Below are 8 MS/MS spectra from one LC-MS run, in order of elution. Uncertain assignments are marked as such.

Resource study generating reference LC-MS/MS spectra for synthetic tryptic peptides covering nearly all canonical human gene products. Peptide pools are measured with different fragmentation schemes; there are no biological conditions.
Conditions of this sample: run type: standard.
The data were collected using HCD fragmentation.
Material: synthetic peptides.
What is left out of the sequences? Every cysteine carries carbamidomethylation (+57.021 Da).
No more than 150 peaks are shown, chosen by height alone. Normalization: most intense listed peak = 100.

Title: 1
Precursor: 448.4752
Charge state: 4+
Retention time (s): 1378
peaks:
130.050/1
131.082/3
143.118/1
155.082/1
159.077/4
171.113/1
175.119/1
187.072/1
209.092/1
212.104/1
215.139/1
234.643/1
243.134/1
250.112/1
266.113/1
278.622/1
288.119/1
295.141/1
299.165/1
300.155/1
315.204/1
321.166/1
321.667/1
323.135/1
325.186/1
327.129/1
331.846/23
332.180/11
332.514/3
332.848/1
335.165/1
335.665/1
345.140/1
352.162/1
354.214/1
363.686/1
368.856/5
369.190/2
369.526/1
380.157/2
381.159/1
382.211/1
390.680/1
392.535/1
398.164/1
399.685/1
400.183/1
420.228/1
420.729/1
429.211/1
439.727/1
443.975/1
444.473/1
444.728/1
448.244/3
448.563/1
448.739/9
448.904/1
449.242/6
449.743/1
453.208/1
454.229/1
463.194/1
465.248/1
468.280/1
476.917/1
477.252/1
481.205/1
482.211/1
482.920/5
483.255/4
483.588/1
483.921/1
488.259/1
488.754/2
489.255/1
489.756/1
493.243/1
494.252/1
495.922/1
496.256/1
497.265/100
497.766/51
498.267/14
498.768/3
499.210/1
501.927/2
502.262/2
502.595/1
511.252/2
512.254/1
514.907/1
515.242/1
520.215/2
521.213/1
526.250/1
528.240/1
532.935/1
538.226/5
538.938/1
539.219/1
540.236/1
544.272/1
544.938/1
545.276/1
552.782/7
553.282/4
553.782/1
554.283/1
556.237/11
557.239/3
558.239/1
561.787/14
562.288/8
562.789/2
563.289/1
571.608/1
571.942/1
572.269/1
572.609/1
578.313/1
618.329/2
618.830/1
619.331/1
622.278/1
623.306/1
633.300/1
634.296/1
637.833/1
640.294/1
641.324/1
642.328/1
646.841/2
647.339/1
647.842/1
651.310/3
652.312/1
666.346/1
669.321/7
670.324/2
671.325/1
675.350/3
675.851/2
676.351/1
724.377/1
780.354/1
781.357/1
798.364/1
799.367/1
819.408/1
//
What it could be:
1. SAEGPGGLEPGLEEHRR: firm, 99%
Molecular formula: C74H119N25O27
What each peak is:
mz,ion
131.082,a2
143.118,internal GL-CO
155.082,internal GP
159.077,b2
171.113,internal GL
175.119,y1
187.072,internal EG
212.104,internal GPG
215.139,internal LE-CO
234.643,y3²⁺
243.134,internal LE
288.119,b3
299.165,y4²⁺
300.155,internal GLE
325.186,internal PGGL
327.129,b4-H2O
331.846,y8³⁺
332.180,y8³⁺+i
332.514,y8³⁺+2i
332.848,y8³⁺+3i
345.140,b4
363.686,y5²⁺
420.228,y6²⁺
420.729,y6²⁺+i
443.975,parent-H2O⁴⁺
454.229,internal PGGLE
468.280,y3
481.205,b6-H2O
482.211,b6-H2O+i
482.920,y13³⁺
483.255,y13³⁺+i
483.588,y13³⁺+2i
483.921,y13³⁺+3i
488.259,y8-H2O²⁺
488.754,y8-NH3²⁺
489.255,y8-NH3²⁺+i
489.756,y8-NH3²⁺+2i
497.265,y8²⁺
497.766,y8²⁺+i
498.267,y8²⁺+2i
498.768,y8²⁺+3i
499.210,b6
501.927,y14³⁺
502.262,y14³⁺+i
502.595,y14³⁺+2i
526.250,internal PGLEE
528.240,a7
538.226,b7-H2O
544.938,y15³⁺
545.276,y15³⁺+i
552.782,y9-H2O²⁺
553.282,y9-H2O²⁺+i
553.782,y9-H2O²⁺+2i
554.283,y9-H2O²⁺+3i
556.237,b7
557.239,b7+i
558.239,b7+2i
561.787,y9²⁺
562.288,y9²⁺+i
562.789,y9²⁺+2i
563.289,y9²⁺+3i
618.329,y10²⁺
618.830,y10²⁺+i
619.331,y10²⁺+2i
637.833,y11-H2O²⁺
641.324,a8
642.328,a8+i
646.841,y11²⁺
647.339,y11²⁺+i
647.842,y11²⁺+2i
651.310,b8-H2O
652.312,b8-H2O+i
666.346,y12-H2O²⁺
669.321,b8
670.324,b8+i
671.325,b8+2i
675.350,y12²⁺
675.851,y12²⁺+i
676.351,y12²⁺+2i
780.354,b9-H2O
781.357,b9-H2O+i
798.364,b9
799.367,b9+i

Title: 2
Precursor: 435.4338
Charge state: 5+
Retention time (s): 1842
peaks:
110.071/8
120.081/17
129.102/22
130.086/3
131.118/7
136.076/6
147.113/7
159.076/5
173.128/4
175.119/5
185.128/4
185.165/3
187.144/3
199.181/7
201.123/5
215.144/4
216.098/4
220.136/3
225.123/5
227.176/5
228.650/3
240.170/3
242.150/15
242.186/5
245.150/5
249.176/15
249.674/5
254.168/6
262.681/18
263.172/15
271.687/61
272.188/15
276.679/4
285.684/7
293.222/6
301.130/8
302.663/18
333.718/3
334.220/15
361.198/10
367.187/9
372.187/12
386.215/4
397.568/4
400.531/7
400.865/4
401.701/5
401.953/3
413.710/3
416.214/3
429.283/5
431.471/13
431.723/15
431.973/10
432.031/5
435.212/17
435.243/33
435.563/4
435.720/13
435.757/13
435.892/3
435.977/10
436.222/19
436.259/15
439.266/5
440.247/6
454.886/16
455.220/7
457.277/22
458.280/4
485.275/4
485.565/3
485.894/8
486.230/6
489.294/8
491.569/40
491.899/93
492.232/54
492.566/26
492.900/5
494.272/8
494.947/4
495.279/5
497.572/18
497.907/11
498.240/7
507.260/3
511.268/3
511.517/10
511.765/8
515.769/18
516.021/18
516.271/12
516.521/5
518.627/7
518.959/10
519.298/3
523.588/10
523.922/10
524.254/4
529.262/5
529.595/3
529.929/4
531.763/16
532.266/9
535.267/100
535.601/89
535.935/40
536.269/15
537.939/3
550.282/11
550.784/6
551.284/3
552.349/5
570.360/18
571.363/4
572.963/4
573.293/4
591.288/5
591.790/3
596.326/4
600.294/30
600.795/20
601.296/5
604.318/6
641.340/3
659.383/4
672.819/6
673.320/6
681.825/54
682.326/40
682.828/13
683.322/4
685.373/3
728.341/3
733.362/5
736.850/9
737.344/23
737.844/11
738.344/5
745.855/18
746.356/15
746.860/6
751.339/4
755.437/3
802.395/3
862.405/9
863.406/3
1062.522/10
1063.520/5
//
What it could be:
1. LKNTLIQYHSIEEDKWR: firm, 99%
Molecular formula: C98H153N27O29
What each peak is:
mz,ion
110.071,Imm-H
136.076,Imm-Y
173.128,internal SI-CO
175.119,y1
199.181,internal LI-CO
201.123,internal SI
216.098,internal NT
220.136,b4-H2O²⁺
227.176,internal LI
242.150,internal IQ
242.186,b2
245.150,y3²⁺
276.679,b5-H2O²⁺
285.684,b5²⁺
301.130,internal YH
302.663,y4²⁺
361.198,y2
367.187,y5²⁺
400.531,y9³⁺
400.865,y9³⁺+i
429.283,a4
432.031,parent-NH3⁵⁺
439.266,b4-H2O
440.247,b4-NH3
454.886,y10³⁺
455.220,y10³⁺+i
457.277,b4
458.280,b4+i
489.294,y3
497.572,y11³⁺
497.907,y11³⁺+i
498.240,y11³⁺+2i
531.763,y8²⁺
532.266,y8²⁺+i
535.267,y12³⁺
535.601,y12³⁺+i
535.935,y12³⁺+2i
536.269,y12³⁺+3i
552.349,b5-H2O
570.360,b5
571.363,b5+i
572.963,y13³⁺
573.293,y13³⁺+i
591.288,y9-H2O²⁺
591.790,y9-H2O²⁺+i
600.294,y9²⁺
600.795,y9²⁺+i
601.296,y9²⁺+2i
604.318,y4
672.819,y10-H2O²⁺
673.320,y10-H2O²⁺+i
681.825,y10²⁺
682.326,y10²⁺+i
682.828,y10²⁺+2i
733.362,y5
736.850,y11-H2O²⁺
737.344,y11-NH3²⁺
737.844,y11-NH3²⁺+i
738.344,y11-NH3²⁺+2i
745.855,y11²⁺
746.356,y11²⁺+i
746.860,y11²⁺+2i
802.395,y12²⁺
862.405,y6
863.406,y6+i
1062.522,y8
1063.520,y8+i

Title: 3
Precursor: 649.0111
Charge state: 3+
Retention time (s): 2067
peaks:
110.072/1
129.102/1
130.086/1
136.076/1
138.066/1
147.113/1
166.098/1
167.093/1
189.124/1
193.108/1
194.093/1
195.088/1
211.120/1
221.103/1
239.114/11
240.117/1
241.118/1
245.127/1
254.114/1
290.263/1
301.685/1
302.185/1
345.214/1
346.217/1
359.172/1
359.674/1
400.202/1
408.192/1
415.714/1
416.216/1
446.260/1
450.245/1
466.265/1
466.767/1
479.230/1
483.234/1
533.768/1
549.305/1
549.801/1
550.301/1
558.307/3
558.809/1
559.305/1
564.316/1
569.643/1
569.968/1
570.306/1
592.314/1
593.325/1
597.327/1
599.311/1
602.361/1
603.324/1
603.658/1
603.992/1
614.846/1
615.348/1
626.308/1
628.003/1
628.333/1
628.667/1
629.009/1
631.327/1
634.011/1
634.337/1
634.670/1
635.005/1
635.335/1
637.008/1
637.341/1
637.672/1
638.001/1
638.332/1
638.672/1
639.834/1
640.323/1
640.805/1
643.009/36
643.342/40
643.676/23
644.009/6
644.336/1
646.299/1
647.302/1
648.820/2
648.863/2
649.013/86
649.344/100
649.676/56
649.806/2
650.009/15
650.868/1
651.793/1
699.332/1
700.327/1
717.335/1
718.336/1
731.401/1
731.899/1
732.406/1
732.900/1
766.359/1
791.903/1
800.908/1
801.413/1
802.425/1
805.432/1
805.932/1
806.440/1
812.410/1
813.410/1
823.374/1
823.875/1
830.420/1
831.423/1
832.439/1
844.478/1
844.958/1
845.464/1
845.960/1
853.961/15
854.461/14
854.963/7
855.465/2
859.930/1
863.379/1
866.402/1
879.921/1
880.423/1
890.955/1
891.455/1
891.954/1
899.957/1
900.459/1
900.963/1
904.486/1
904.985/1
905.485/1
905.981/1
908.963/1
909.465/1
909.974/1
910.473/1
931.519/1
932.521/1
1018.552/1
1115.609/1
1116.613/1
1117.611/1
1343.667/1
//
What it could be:
1. HTPFYALPSSLERTPTK: good, 90%
Molecular formula: C89H137N23O26
What each peak is:
mz,ion
110.072,Imm-H
129.102,y1-H2O
130.086,y1-NH3
136.076,Imm-Y
147.113,y1
211.120,a2
221.103,b2-H2O
239.114,b2
240.117,b2+i
241.118,b2+2i
245.127,internal PF
301.685,y5²⁺
302.185,y5²⁺+i
345.214,y3
346.217,y3+i
359.172,b6²⁺
359.674,b6²⁺+i
408.192,internal PFY
415.714,b7²⁺
416.216,b7²⁺+i
446.260,y4
466.265,y8²⁺
466.767,y8²⁺+i
479.230,internal PFYA
483.234,b4
549.305,y10-H2O²⁺
558.307,y10²⁺
558.809,y10²⁺+i
559.305,y10²⁺+2i
569.643,y15³⁺
592.314,internal PFYAL
602.361,y5
603.324,y16³⁺
603.658,y16³⁺+i
603.992,y16³⁺+2i
614.846,y11²⁺
615.348,y11²⁺+i
643.009,parent-H2O³⁺
643.342,parent-H2O³⁺+i
643.676,parent-H2O³⁺+2i
644.009,parent-H2O³⁺+3i
646.299,b5
647.302,b5+i
649.013,parent³⁺
649.344,parent³⁺+i
649.676,parent³⁺+2i
650.009,parent³⁺+3i
699.332,b6-H2O
717.335,b6
718.336,b6+i
731.401,y6
791.903,b14-H2O²⁺
800.908,b14²⁺
801.413,b14²⁺+i
802.425,a7
805.432,y14²⁺
805.932,y14²⁺+i
806.440,y14²⁺+2i
812.410,b7-H2O
813.410,b7-H2O+i
830.420,b7
831.423,b7+i
844.958,y15-H2O²⁺
845.464,y15-H2O²⁺+i
845.960,y15-H2O²⁺+2i
853.961,y15²⁺
854.461,y15²⁺+i
854.963,y15²⁺+2i
855.465,y15²⁺+3i
890.955,b16-H2O²⁺
891.455,b16-H2O²⁺+i
891.954,b16-H2O²⁺+2i
899.957,b16²⁺
900.459,b16²⁺+i
900.963,b16²⁺+2i
904.486,y16²⁺
904.985,y16²⁺+i
905.485,y16²⁺+2i
905.981,y16²⁺+3i
909.465,b8-H2O
910.473,b8-H2O+i
931.519,y8
932.521,y8+i
1018.552,y9
1115.609,y10
1116.613,y10+i
1117.611,y10+2i
1343.667,b12

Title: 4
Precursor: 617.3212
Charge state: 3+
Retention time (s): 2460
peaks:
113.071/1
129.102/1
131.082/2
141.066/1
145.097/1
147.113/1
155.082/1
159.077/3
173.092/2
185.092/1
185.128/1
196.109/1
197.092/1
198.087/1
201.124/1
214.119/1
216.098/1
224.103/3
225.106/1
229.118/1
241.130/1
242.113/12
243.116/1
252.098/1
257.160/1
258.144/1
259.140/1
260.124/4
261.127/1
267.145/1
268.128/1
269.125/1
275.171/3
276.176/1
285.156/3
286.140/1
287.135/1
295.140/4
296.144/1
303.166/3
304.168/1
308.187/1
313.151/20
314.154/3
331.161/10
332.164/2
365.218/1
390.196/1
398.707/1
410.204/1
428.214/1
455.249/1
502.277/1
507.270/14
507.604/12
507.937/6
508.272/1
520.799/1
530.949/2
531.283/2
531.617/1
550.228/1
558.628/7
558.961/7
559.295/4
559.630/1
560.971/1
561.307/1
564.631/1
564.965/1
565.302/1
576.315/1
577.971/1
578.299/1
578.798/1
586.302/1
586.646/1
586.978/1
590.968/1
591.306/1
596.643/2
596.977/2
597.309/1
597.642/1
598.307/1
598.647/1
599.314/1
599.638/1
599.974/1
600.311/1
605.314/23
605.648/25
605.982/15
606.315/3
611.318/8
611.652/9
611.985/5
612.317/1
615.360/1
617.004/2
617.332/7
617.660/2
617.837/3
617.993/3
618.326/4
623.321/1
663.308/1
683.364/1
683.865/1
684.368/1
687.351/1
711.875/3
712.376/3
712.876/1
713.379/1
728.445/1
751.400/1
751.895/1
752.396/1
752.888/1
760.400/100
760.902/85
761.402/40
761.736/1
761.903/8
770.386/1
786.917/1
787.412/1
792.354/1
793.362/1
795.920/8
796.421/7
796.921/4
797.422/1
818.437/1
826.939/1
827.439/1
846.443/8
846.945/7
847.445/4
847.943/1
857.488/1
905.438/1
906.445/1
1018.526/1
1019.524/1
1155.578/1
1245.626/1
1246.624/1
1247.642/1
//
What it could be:
1. GTTAPGPIHLLELCDQK: good, 90%
Molecular formula: C80H132N22O26S
What each peak is:
mz,ion
129.102,y1-H2O
131.082,a2
141.066,b2-H2O
145.097,internal TA-CO
147.113,y1
155.082,internal PG
159.077,b2
173.092,internal TA
242.113,b3-H2O
243.116,b3-H2O+i
257.160,y2-H2O
258.144,y2-NH3
260.124,b3
261.127,b3+i
275.171,y2
276.176,y2+i
303.166,a4
304.168,a4+i
313.151,b4-H2O
314.154,b4-H2O+i
331.161,b4
332.164,b4+i
365.218,internal PGPI
390.196,y3
410.204,b5-H2O
428.214,b5
502.277,internal PGPIH
520.799,b11-H2O²⁺
530.949,y14³⁺
531.283,y14³⁺+i
531.617,y14³⁺+2i
550.228,y4
564.631,y15³⁺
564.965,y15³⁺+i
565.302,y15³⁺+2i
578.299,y9²⁺
578.798,y9²⁺+i
611.318,parent-H2O³⁺
611.652,parent-H2O³⁺+i
611.985,parent-H2O³⁺+2i
612.317,parent-H2O³⁺+3i
615.360,internal PGPIHL
663.308,y5
683.364,y11²⁺
683.865,y11²⁺+i
684.368,y11²⁺+2i
711.875,y12²⁺
712.376,y12²⁺+i
712.876,y12²⁺+2i
713.379,y12²⁺+3i
751.400,y13-H2O²⁺
751.895,y13-NH3²⁺
752.396,y13-NH3²⁺+i
760.400,y13²⁺
760.902,y13²⁺+i
761.402,y13²⁺+2i
761.903,y13²⁺+3i
786.917,y14-H2O²⁺
787.412,y14-H2O²⁺+i
792.354,y6
793.362,y6+i
795.920,y14²⁺
796.421,y14²⁺+i
796.921,y14²⁺+2i
797.422,y14²⁺+3i
846.443,y15²⁺
846.945,y15²⁺+i
847.445,y15²⁺+2i
847.943,y15²⁺+3i
905.438,y7
906.445,y7+i
1018.526,y8
1019.524,y8+i
1155.578,y9

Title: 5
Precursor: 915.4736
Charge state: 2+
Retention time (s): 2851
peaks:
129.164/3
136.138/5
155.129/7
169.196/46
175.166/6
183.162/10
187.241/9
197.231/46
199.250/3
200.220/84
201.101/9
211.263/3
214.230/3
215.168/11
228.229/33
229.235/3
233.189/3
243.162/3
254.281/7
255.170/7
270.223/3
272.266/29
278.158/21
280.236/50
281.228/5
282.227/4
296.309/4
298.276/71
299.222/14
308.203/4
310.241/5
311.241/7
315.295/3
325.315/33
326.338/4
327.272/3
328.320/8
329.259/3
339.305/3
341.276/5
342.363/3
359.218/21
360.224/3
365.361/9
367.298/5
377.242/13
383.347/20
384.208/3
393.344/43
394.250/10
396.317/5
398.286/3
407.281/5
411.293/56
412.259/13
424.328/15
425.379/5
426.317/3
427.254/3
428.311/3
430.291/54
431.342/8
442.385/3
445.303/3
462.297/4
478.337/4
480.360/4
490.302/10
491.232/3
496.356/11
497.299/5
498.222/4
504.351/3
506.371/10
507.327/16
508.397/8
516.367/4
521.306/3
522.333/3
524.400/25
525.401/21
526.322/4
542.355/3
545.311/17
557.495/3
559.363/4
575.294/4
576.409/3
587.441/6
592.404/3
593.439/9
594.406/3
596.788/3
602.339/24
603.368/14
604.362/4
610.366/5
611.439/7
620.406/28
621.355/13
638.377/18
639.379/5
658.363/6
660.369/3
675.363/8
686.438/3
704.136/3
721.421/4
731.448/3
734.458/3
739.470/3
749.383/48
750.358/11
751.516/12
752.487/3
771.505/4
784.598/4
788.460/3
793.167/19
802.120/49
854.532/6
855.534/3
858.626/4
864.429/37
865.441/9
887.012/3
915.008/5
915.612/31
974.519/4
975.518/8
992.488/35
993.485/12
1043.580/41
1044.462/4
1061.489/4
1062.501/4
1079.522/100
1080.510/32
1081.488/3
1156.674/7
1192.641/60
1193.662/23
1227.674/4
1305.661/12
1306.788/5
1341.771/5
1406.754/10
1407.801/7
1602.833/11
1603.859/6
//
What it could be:
1. NLPVTIISQDFGDASPR: tentative, 60%
2. something else: tentative, 40%
What each peak is:
mz,ion
596.788,y11²⁺
621.355,b6-NH3
638.377,b6
639.379,b6+i
734.458,b7-NH3
1305.661,y12
1602.833,y15

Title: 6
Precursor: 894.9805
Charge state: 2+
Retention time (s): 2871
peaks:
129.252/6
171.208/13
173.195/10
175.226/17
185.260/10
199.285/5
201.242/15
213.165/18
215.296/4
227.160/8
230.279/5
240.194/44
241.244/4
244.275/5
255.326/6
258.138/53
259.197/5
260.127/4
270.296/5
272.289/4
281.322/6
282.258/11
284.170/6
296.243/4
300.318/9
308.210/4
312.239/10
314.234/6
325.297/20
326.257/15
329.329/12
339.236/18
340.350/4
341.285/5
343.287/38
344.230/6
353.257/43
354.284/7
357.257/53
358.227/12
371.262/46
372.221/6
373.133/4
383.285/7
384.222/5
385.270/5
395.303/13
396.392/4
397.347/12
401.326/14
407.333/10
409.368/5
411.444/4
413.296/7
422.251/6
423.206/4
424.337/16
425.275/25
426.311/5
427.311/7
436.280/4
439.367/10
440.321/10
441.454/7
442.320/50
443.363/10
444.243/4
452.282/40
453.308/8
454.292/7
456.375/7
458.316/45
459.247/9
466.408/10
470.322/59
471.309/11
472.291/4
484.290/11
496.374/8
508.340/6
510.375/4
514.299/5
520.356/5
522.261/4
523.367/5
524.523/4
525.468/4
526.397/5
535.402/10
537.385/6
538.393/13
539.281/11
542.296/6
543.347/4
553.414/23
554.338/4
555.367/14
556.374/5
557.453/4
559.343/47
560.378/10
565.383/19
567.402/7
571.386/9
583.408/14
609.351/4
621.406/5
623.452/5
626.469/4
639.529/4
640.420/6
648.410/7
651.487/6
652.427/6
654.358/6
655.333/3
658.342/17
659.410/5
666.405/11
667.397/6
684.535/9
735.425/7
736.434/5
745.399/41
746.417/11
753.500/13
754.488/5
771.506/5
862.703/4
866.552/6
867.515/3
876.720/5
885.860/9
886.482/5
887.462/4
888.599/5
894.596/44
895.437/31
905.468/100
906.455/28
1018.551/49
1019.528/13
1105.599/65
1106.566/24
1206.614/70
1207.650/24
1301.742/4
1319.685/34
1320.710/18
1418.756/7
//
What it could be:
1. LGSLVLTSLCSVTGPER: good, 90%
Molecular formula: C76H133N21O26S
What each peak is:
mz,ion
452.282,b5-H2O
658.342,y6
745.399,y7
886.482,parent-NH3²⁺
1319.685,y12
1418.756,y13

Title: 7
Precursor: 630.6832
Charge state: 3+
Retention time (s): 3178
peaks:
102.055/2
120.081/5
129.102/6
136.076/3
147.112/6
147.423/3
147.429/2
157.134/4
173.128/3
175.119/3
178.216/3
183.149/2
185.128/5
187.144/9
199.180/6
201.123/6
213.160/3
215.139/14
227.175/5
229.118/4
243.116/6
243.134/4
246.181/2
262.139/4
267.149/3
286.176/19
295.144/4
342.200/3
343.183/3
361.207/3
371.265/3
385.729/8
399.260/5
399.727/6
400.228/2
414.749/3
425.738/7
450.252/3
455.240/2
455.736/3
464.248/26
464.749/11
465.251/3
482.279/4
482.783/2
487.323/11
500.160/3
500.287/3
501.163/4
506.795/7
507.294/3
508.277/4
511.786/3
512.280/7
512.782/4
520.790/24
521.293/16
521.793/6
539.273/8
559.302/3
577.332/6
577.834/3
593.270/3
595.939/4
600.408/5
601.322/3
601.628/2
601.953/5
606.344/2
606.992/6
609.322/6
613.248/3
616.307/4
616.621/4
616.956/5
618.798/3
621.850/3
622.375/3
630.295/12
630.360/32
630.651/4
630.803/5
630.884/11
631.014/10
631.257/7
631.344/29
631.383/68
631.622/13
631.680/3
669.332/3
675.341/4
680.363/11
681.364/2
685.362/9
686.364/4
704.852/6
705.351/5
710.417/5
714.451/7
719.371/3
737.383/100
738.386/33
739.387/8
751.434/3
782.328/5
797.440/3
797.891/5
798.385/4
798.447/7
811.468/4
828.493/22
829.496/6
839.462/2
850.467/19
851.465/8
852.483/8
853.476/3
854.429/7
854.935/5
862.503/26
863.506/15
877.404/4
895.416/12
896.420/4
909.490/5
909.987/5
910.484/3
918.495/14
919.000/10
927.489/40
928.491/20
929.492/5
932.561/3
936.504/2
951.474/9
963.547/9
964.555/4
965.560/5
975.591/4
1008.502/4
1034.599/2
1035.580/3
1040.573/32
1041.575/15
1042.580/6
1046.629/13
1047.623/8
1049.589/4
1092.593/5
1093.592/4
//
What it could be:
1. TERINALELLGATFVDK: firm, 99%
Molecular formula: C84H140N22O27
What each peak is:
mz,ion
102.055,Imm-E
120.081,Imm-F
129.102,y1-H2O
147.112,y1
157.134,internal AL-CO
185.128,internal AL
199.180,internal LL-CO
215.139,internal LE-CO
227.175,internal LL
243.134,internal LE
262.139,y2
343.183,b6²⁺
361.207,y3
399.727,b7²⁺
400.228,b7²⁺+i
425.738,y8²⁺
455.240,b8-H2O²⁺
455.736,b8-NH3²⁺
464.248,b8²⁺
464.749,b8²⁺+i
465.251,b8²⁺+2i
482.279,y9²⁺
482.783,y9²⁺+i
500.287,b4
508.277,y4
511.786,b9-H2O²⁺
512.280,b9-NH3²⁺
512.782,b9-NH3²⁺+i
520.790,b9²⁺
521.293,b9²⁺+i
521.793,b9²⁺+2i
577.332,b10²⁺
577.834,b10²⁺+i
609.322,y5
680.363,y6
681.364,y6+i
685.362,b6
686.364,b6+i
719.371,y7-H2O
737.383,y7
738.386,y7+i
739.387,y7+2i
798.447,b7
850.467,y8
851.465,y8+i
927.489,b8
928.491,b8+i
929.492,b8+2i
963.547,y9
964.555,y9+i
965.560,y9+2i
1040.573,b9
1041.575,b9+i
1042.580,b9+2i
1092.593,y10
1093.592,y10+i

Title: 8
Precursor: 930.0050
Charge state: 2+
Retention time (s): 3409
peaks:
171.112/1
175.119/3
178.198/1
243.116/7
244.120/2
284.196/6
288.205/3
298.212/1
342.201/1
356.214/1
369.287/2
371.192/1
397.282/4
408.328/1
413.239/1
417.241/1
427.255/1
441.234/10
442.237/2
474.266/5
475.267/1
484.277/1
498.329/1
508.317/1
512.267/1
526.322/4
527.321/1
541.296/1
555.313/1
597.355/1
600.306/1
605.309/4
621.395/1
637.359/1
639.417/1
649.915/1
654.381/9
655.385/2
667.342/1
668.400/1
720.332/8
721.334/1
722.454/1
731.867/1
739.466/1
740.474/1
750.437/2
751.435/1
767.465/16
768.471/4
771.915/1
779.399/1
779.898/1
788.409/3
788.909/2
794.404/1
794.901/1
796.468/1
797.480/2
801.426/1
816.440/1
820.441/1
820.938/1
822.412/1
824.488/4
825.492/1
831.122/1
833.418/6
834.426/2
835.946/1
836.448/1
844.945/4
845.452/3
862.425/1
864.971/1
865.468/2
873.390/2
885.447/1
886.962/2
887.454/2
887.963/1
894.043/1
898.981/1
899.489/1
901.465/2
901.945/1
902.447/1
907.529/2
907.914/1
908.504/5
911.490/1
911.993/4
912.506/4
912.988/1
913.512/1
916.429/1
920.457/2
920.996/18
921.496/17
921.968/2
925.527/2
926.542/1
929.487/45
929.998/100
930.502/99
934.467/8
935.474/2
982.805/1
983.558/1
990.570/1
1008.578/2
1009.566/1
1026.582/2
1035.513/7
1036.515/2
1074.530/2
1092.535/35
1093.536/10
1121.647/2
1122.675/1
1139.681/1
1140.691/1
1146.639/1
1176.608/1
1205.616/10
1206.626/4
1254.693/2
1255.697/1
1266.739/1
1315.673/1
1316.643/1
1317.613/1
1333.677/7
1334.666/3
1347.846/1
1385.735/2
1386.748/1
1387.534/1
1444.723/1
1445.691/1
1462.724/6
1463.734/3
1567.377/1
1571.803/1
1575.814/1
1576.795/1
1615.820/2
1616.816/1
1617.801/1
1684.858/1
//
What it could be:
1. VALLEQLGTTLDMGELR: firm, 99%
Molecular formula: C80H139N21O27S
What each peak is:
mz,ion
171.112,b2
175.119,y1
284.196,b3
288.205,y2
298.212,internal ALL
369.287,a4
371.192,internal LEQ
397.282,b4
417.241,y3
427.255,internal ALLE
474.266,y4
475.267,y4+i
484.277,internal LLEQ
498.329,a5
508.317,b5-H2O
526.322,b5
527.321,b5+i
605.309,y5
637.359,b6-NH3
654.381,b6
655.385,b6+i
667.342,y12²⁺
720.332,y6
721.334,y6+i
731.867,y13²⁺
739.466,a7
740.474,a7+i
750.437,b7-NH3
751.435,b7-NH3+i
767.465,b7
768.471,b7+i
779.399,y14-H2O²⁺
779.898,y14-H2O²⁺+i
788.409,y14²⁺
788.909,y14²⁺+i
824.488,b8
825.492,b8+i
833.418,y7
834.426,y7+i
835.946,y15-H2O²⁺
836.448,y15-H2O²⁺+i
844.945,y15²⁺
845.452,y15²⁺+i
907.529,b9-H2O
908.504,b9-NH3
920.996,parent-H2O²⁺
921.496,parent-H2O²⁺+i
925.527,b9
929.998,parent²⁺
930.502,parent²⁺+i
934.467,y8
935.474,y8+i
1008.578,b10-H2O
1009.566,b10-NH3
1026.582,b10
1035.513,y9
1036.515,y9+i
1074.530,y10-H2O
1092.535,y10
1093.536,y10+i
1121.647,b11-H2O
1139.681,b11
1140.691,b11+i
1205.616,y11
1206.626,y11+i
1254.693,b12
1255.697,b12+i
1315.673,y12-H2O
1316.643,y12-NH3
1333.677,y12
1385.735,b13
1386.748,b13+i
1444.723,y13-H2O
1445.691,y13-NH3
1462.724,y13
1463.734,y13+i
1571.803,b15
1575.814,y14